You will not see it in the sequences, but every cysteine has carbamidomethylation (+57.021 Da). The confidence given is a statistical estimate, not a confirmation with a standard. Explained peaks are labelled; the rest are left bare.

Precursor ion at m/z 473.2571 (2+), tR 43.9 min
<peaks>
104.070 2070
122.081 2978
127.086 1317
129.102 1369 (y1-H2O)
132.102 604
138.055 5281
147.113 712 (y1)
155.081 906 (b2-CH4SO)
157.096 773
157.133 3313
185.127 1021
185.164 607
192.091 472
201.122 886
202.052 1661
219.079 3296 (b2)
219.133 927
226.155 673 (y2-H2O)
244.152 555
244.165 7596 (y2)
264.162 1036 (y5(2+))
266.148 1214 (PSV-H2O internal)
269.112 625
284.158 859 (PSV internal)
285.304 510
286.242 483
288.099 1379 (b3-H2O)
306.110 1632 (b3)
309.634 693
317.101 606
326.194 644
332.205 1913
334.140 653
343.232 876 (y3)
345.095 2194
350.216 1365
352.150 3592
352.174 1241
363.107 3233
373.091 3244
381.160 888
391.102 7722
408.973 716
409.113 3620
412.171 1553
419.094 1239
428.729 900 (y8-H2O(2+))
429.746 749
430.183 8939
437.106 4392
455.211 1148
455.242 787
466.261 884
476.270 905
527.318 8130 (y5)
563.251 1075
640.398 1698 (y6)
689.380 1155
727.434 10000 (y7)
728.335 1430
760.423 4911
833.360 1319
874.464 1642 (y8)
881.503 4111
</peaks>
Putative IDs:
- AM(ox)SLPSVPK, confident, 99%
Molecular formula: C41H72N10O13S | Mass error: -0.5 ppm | Explained intensity: 33% | Bond coverage: 7 of 8 | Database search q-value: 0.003 | Species: Homo sapiens | Order not shown by the fragments: P5-S6

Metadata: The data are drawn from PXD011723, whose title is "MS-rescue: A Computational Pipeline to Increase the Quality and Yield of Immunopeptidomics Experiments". Origin (species): Homo sapiens. Detergent lysis, W6/32 anti-HLA class I immunoprecipitation, acid elution, reversed-phase prefractionation pooled into two fractions (odd/even), nano-UPLC-MS/MS on Orbitrap Fusion Lumos, unspecific cleavage, label-free. Sample conditions: strain: Jurkat; material: cells; health: T-cell acute lymphoblastic leukemia; treatment: lysis with Triton X-100; dose: 0.113% (w/v); detergent concentration: high relative to critical micelle concentration; extract: HLA class I immunoprecipitation (W6/32); fraction: pooled even fractions. The analysis was done without digesting the sample with a protease. Instrument = Orbitrap Fusion Lumos.